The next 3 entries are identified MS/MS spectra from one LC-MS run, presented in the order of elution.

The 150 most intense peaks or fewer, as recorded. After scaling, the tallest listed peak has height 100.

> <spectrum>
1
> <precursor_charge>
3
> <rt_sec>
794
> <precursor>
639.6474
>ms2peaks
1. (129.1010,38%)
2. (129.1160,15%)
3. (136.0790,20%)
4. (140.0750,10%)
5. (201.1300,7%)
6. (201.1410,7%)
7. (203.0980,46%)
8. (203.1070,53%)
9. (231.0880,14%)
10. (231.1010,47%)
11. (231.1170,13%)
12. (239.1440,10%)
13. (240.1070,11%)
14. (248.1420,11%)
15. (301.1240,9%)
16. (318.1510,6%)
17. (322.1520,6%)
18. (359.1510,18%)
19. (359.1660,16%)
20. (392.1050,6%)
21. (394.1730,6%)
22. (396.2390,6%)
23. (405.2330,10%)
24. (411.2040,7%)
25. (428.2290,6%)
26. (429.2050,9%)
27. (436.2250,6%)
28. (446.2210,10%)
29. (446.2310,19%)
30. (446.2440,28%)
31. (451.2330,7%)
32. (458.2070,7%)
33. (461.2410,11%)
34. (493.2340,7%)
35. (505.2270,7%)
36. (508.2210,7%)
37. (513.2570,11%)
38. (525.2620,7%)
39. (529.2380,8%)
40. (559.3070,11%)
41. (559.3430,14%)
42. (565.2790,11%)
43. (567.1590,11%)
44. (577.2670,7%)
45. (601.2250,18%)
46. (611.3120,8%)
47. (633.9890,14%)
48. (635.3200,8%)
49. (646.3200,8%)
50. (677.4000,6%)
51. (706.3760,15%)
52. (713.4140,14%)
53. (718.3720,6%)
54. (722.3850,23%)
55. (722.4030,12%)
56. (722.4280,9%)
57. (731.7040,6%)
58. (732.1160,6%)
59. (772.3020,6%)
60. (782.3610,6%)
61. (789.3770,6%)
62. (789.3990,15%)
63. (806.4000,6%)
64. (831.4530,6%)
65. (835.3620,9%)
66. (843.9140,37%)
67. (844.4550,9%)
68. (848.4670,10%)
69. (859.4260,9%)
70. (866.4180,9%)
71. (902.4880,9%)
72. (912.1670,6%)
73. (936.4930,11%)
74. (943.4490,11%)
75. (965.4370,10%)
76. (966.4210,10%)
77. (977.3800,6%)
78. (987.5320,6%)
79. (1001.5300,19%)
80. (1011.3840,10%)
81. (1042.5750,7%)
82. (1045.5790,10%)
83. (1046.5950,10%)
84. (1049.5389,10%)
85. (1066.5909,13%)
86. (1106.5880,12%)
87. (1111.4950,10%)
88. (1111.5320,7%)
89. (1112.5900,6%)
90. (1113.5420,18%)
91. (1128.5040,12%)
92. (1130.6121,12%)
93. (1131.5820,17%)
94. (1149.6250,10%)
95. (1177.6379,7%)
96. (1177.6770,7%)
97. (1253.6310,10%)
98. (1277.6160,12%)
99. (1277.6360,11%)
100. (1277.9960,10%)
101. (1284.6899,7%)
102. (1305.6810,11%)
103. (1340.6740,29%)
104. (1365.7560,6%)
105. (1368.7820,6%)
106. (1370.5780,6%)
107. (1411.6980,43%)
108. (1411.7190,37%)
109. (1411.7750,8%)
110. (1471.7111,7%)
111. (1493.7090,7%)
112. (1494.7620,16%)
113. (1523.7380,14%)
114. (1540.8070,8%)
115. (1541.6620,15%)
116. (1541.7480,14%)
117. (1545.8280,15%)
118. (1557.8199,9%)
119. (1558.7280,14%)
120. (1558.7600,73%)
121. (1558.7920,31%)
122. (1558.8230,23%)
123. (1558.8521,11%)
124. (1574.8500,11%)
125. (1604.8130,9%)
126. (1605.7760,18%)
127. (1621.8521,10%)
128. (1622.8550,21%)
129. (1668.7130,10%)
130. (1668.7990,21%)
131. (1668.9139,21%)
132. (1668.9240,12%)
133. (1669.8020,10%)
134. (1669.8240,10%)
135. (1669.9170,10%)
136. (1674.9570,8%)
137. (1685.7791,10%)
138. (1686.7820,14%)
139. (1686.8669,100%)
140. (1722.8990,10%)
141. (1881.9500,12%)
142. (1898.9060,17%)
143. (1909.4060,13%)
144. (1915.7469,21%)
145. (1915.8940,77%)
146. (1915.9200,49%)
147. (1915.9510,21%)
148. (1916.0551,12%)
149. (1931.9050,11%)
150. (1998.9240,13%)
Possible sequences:
- TEQFASM(+15.99)RDLYIKNGQ [99%]
Molecular formula: C82H129N23O28S
Bond coverage: 10 of 15
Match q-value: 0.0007
Identified fragments: 129.1160 -> imm. R, 203.1070 -> a2+, 231.1010 -> b2+, 301.1240 -> y3-NH3+, 318.1510 -> y3+, 359.1510 -> b3+, 428.2290 -> y4-H2O+, 429.2050 -> y4-NH3+, 446.2310 -> y4+, 559.3070 -> y5+, 577.2670 -> b5+, 633.9890 -> precursor-NH3+++, 706.3760 -> y12++, 722.3850 -> y6+, 843.9140 -> y14++, 1106.5880 -> y9+, 1253.6310 -> y10+, 1340.6740 -> y11+, 1411.6980 -> y12+, 1471.7111 -> b12+, 1494.7620 -> y13-CH4SO+, 1540.8070 -> y13-H2O+, 1541.7480 -> y13-NH3+, 1558.7600 -> y13+, 1668.7990 -> y14-H2O+, 1669.8020 -> y14-H2O+ iso1, 1669.8240 -> y14-NH3+, 1686.8669 -> y14+

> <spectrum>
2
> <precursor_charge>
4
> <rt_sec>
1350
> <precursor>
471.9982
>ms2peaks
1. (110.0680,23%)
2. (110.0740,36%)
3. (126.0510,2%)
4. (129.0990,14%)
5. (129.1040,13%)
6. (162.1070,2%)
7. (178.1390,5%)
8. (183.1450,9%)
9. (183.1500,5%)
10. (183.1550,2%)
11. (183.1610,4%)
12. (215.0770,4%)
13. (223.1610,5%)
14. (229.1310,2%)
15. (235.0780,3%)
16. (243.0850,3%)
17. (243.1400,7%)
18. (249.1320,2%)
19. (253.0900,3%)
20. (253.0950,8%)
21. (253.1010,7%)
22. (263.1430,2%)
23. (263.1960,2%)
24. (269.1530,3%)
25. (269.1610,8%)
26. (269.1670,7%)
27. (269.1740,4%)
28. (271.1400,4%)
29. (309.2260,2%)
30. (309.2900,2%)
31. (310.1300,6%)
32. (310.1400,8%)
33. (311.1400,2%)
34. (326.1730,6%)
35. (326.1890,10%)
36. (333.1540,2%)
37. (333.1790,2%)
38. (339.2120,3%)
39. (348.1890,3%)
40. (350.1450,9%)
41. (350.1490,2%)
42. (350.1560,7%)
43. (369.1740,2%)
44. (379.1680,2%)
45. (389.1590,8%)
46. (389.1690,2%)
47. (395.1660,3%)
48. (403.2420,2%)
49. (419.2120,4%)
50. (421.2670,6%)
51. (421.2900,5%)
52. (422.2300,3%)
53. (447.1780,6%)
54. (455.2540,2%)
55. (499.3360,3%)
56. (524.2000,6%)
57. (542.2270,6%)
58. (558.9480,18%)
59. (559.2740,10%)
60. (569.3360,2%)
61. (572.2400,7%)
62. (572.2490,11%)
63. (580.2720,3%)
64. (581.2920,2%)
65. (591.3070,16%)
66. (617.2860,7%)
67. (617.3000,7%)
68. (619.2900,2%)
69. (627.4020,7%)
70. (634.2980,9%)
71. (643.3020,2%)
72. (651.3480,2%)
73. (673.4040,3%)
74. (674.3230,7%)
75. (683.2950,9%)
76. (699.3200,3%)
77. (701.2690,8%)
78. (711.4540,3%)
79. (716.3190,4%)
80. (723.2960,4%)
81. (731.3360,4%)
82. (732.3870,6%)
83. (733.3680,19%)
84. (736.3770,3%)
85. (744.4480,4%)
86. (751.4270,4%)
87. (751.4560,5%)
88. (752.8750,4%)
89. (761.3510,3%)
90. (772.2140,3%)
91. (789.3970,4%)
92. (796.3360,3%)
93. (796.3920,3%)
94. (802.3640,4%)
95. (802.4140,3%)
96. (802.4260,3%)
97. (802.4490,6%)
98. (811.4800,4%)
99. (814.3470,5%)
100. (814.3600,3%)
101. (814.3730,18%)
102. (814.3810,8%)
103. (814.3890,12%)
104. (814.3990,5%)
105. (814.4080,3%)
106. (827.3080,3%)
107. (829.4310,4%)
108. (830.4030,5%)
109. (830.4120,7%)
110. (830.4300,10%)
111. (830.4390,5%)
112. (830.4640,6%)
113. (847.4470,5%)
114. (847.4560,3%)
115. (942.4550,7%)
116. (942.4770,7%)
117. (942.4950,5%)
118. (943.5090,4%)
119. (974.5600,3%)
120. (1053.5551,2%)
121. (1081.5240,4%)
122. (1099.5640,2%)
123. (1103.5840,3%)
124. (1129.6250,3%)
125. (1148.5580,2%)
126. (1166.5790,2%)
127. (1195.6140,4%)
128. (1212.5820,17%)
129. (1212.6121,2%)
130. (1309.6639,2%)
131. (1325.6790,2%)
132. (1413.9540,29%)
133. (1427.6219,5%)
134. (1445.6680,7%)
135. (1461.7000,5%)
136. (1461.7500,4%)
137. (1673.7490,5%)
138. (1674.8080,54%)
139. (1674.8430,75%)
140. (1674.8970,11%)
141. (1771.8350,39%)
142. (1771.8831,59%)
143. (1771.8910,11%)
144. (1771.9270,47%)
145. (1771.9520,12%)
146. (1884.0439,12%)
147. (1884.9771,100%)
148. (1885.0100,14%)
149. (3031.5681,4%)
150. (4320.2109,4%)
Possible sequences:
- LPPDHLNGVKLEMDGHL [99%]
Molecular formula: C83H133N23O25S
Bond coverage: 11 of 16
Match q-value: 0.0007
Identified fragments: 110.0740 -> imm. H, 183.1500 -> a2+, 269.1610 -> y2+, 271.1400 -> int NGV, 310.1400 -> int PPD, 311.1400 -> int PPD iso1, 326.1890 -> y3+, 350.1450 -> int PDH, 558.9480 -> y15+++, 559.2740 -> y15+++ iso1, 572.2490 -> y5+, 591.3070 -> y16+++, 634.2980 -> int PDHLNG, 674.3230 -> int PPDHLN, 683.2950 -> y6-H2O+, 701.2690 -> y6+, 789.3970 -> y14++, 796.3920 -> y7-H2O+, 814.3730 -> y7+, 829.4310 -> y15-NH3++, 942.4770 -> y8+, 1053.5551 -> b10-H2O+, 1081.5240 -> y10-NH3+, 1195.6140 -> y11-NH3+, 1212.5820 -> y11+, 1325.6790 -> y12+, 1674.8430 -> y15+, 1771.8831 -> y16+, 1884.9771 -> precursor+

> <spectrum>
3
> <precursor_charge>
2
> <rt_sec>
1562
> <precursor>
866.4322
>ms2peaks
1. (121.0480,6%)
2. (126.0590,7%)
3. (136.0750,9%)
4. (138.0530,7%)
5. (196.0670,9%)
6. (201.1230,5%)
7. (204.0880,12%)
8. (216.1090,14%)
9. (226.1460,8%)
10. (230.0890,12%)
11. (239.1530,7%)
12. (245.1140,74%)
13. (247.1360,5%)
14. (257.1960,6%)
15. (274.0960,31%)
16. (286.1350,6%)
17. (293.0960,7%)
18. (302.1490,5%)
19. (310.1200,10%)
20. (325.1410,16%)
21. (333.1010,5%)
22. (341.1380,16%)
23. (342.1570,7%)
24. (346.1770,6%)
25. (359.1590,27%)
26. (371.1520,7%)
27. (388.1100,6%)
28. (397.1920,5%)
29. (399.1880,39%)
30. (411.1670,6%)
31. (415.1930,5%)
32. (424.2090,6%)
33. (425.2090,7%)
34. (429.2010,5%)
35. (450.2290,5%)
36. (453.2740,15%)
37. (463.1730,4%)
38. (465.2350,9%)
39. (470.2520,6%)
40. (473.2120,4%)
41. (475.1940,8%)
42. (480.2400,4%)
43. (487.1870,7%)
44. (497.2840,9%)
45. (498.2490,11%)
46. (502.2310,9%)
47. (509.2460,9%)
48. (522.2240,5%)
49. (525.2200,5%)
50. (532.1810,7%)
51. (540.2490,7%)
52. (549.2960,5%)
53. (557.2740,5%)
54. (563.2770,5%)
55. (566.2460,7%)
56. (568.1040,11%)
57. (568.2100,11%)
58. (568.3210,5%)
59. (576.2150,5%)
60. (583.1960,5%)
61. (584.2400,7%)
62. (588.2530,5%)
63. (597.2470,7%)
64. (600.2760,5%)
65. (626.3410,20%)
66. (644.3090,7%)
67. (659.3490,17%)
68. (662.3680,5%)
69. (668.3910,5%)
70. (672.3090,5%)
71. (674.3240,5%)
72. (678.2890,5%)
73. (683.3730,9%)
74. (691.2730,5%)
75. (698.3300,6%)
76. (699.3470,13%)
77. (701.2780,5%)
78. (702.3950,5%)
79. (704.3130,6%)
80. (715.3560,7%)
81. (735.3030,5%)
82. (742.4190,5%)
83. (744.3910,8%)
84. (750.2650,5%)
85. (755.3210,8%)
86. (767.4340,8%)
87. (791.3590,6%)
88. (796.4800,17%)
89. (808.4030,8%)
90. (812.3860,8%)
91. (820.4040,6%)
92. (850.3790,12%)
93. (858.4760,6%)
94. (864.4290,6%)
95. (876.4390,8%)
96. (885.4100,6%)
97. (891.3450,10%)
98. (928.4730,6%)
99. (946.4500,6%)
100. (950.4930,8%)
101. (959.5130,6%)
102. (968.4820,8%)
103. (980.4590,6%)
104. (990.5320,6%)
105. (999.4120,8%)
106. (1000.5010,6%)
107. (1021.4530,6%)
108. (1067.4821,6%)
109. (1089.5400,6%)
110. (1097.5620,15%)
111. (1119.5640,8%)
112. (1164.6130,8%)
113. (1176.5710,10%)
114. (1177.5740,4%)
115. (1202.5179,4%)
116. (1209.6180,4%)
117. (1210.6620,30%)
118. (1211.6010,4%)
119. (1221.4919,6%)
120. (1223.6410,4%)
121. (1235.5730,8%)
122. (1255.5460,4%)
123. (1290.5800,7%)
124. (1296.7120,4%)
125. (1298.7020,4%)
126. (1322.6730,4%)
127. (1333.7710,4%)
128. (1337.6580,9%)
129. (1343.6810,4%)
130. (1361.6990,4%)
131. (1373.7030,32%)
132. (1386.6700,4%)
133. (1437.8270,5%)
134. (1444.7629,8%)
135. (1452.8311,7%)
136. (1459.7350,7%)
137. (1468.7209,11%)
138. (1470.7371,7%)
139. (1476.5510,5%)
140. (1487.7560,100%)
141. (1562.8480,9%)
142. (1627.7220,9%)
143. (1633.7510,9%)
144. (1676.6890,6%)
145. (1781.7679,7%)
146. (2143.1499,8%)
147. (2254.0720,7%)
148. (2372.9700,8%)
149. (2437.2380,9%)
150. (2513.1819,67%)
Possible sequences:
- PSVDVKGIGDELYNPE [99%]
Molecular formula: C76H118N18O28
Bond coverage: 10 of 15
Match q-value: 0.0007
Identified fragments: 136.0750 -> imm. Y, 245.1140 -> y2+, 341.1380 -> y3-H2O+, 359.1590 -> y3+, 399.1880 -> b4+, 480.2400 -> b5-H2O+, 498.2490 -> b5+, 522.2240 -> y4+, 549.2960 -> b11++, 626.3410 -> b6+, 683.3730 -> b7+, 744.3910 -> b14++, 796.4800 -> b8+, 950.4930 -> b10-H2O+, 968.4820 -> b10+, 1097.5620 -> b11+, 1210.6620 -> b12+, 1373.7030 -> b13+, 1459.7350 -> a14+, 1470.7371 -> b14-NH3+, 1487.7560 -> b14+

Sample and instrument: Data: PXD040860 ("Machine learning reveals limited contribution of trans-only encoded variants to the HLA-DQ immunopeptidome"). Organism: Homo sapiens. The sample: run type: fraction series; strain: IHW09063; material: HLA-homozygous B lymphoblastoid cells; medium: RPMI with 15% fetal bovine serum and sodium pyruvate; extract: HLA-DQ-bound peptides (SPVL3 antibody affinity eluate); fraction: RP-HPLC fraction 21. The workflow contained no protease digestion step. The data come from TripleTOF 5600.